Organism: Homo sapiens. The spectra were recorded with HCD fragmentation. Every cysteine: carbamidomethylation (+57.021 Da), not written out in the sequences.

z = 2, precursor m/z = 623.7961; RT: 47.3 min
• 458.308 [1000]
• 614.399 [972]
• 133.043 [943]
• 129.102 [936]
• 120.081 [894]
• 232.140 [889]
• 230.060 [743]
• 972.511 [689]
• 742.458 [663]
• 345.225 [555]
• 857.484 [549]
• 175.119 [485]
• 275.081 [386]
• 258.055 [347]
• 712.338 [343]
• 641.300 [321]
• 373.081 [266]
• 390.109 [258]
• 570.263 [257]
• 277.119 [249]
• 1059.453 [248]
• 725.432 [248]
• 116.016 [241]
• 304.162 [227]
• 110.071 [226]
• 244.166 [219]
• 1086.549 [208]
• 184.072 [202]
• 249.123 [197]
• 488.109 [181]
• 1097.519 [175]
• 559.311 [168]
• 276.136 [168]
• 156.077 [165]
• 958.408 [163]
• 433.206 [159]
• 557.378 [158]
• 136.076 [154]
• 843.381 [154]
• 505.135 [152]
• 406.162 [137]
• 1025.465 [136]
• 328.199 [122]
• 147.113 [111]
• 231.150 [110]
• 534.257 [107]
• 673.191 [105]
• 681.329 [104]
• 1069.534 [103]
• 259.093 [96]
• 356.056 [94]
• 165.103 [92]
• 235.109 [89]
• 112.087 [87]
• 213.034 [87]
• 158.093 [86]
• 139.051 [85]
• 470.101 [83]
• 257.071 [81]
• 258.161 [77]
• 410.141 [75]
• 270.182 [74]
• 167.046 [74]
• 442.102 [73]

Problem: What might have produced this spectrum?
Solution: CNDDQGVLLGR (0.99)

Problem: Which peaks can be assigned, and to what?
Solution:
| m/z | ion |
|---|---|
| 112.087 | immonium R-17 |
| 133.043 | a1 |
| 158.093 | y1-17 |
| 175.119 | y1 |
| 232.140 | y2 |
| 257.071 | b2-18 |
| 258.055 | b2-17 |
| 270.182 | int. GVL |
| 275.081 | b2 |
| 328.199 | y3-17 |
| 345.225 | y3 |
| 373.081 | b3-17 |
| 390.109 | b3 |
| 458.308 | y4 |
| 488.109 | b4-17 |
| 505.135 | b4 |
| 557.378 | y5 |
| 614.399 | y6 |
| 673.191 | b6-17 |
| 725.432 | y7-17 |
| 742.458 | y7 |
| 857.484 | y8 |
| 972.511 | y9 |
| 1069.534 | y10-17 |
| 1086.549 | y10 |

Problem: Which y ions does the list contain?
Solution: y1, y2, y3, y4, y5, y6, y7, y8, y9 and y10.

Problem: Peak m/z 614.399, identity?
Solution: The peak at m/z 614.399 belongs to y6, i.e. the last 6 residues (GVLLGR), charge 1+.

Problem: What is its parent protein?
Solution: Protein-glutamine gamma-glutamyltransferase 2 (TGM2, P21980), residues 230 to 240.